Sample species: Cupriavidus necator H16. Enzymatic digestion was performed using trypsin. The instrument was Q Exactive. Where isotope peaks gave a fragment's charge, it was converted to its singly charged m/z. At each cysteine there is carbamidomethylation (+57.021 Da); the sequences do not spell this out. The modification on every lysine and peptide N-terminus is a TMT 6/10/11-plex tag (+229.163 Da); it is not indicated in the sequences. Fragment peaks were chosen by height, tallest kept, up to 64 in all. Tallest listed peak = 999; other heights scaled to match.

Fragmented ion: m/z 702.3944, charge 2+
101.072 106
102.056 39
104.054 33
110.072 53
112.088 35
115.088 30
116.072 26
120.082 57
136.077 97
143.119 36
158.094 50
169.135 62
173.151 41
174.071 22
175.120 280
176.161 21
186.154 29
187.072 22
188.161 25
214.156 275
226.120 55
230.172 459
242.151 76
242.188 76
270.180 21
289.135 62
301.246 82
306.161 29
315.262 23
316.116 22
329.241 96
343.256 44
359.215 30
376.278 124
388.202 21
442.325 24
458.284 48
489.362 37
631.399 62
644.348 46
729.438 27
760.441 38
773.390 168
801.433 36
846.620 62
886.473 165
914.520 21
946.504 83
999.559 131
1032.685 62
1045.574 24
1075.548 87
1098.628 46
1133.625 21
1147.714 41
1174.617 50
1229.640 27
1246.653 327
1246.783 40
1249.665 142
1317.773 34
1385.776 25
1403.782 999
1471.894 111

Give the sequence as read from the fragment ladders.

Given a precursor m/z of 702.3944 and a charge of 2+, the neutral mass equals 1402.774 Da.

y ions read from the C-terminal end; the starting point is water plus a proton (19.018):
y1 175.120: +156.102 = R
y2 306.161: +131.041 = M
y? 631.399: +325.238 = an open gap
y? 760.441: +129.042 = E
y? 946.504: +186.063 = tentatively W, or A + D, or E + G, order unknown
y? 1075.548: +129.044 = E
Delta (MH+ - last y): 328.23 = V with the terminal +229.16

b fragments, read from the N-terminus, starting with one proton (1.007):
b1 329.241: +328.234 = V with the terminal +229.16
b2 458.284: +129.043 = E
b? 644.348: +186.064 = tentatively W, or A + D, or E + G, order unknown
b? 773.390: +129.042 = E
b? 886.473: +113.083 = L/I
b? 999.559: +113.086 = L/I
b? 1098.628: +99.069 = V
End of the b ladder to MH+ - H2O: 287.14 = tentatively M + R, or T + W, order unknown

So far the sequence reads VE[186.064]ELLVMR, with masses in place of the unread parts. Read L as L or I.

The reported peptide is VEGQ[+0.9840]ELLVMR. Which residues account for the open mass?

- GQ[+0.9840]: calculated 186.064, observed 186.064
The whole peptide comes to 1402.769 Da, against 1402.774 measured.

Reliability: 98%
Peak annotations: y1 at 175.120, y2 at 306.161, y5 at 631.399, y6 at 760.441, y8 at 946.504, y9 at 1075.548, b1 at 329.241, b2 at 458.284, b4 at 644.348, b5 at 773.390, b6 at 886.473, b7 at 999.559, b8 at 1098.628, y1-NH3 at 158.094, y2-NH3 at 289.135, y3-NH3 at 388.202, a1 at 301.246, parent at 1403.782, EGQ[+0.9840] internal at 316.116, imm E at 102.056, imm M at 104.054, imm R-NH3 at 112.088, tag ion at 230.172